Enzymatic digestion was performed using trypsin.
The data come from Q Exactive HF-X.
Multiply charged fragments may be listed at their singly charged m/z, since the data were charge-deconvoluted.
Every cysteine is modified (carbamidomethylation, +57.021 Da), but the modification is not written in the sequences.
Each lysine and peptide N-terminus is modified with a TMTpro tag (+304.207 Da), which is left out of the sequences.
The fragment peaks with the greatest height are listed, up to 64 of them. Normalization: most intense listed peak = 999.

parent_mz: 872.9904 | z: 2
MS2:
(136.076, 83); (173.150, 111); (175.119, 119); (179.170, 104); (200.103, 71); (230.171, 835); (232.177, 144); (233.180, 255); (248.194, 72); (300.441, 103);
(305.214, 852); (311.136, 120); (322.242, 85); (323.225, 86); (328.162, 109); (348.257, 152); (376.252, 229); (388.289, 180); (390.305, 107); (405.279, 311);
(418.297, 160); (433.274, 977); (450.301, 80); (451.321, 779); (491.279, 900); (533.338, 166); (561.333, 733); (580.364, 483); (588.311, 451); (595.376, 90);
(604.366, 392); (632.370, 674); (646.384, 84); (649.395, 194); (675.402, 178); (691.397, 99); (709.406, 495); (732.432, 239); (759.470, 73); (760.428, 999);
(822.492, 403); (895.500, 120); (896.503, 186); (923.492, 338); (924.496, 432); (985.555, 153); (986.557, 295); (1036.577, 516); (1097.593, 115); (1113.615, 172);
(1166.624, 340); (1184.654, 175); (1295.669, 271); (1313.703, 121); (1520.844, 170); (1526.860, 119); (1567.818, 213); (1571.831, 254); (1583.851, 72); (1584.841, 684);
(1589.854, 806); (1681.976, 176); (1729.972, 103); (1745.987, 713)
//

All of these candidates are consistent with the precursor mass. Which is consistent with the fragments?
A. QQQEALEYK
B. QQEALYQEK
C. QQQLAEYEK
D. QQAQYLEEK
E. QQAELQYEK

QQAQYLEEK, labeled D.

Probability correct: 0.99
Peak assignments: 451.32 = y1+; 580.36 = y2+; 709.41 = y3+; 822.49 = y4+; 985.56 = y5+; 1113.62 = y6+; 1184.65 = y7+; 433.27 = b1+; 561.33 = b2+; 632.37 = b3+; 760.43 = b4+; 923.49 = b5+; 1036.58 = b6+; 691.40 = y3-H2O+; 405.28 = a1+; 533.34 = a2+; 732.43 = a4+; 895.50 = a5+; 200.10 = int QA; 328.16 = int QAQ; 136.08 = Y immonium; 305.21 = intact tag